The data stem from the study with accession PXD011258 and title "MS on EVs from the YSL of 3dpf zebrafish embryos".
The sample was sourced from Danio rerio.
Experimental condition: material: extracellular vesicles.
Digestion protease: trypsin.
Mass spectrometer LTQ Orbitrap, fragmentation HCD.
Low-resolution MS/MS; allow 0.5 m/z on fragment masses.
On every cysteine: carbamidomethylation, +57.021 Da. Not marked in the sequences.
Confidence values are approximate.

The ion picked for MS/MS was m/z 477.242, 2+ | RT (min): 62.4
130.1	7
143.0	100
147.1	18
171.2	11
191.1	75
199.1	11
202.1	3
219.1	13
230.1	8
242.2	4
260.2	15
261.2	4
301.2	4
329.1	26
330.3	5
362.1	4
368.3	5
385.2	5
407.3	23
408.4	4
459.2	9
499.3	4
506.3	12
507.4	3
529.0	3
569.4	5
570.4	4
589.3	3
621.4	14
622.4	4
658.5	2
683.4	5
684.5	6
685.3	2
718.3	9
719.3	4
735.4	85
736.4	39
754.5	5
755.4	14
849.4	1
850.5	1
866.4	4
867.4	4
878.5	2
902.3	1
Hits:
1. SMNDVFLK	almost certain
Elemental formula: C42H68N10O13S; Calculated monoisotopic mass: 952.4688 Da; Matched intensity: 57%; Bonds covered: 7 of 7; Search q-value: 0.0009; Protein: Tetraspanin-36 (tspan36, Q6NWG0); Species: Danio rerio; Neutral mass: 952.469 Da; Order taken from the database: none
Annotated peaks:
130.1 y1-NH3+
147.1 y1+
191.1 a2+
219.1 b2+
242.2 y2-H2O+
260.2 y2+
368.3 y6++
407.3 y3+
408.4 y3+ M+1
506.3 y4+
507.4 y4+ M+1
621.4 y5+
622.4 y5+ M+1
718.3 y6-NH3+
719.3 y6-NH3+ M+1
735.4 y6+
736.4 y6+ M+1
849.4 y7-NH3+
866.4 y7+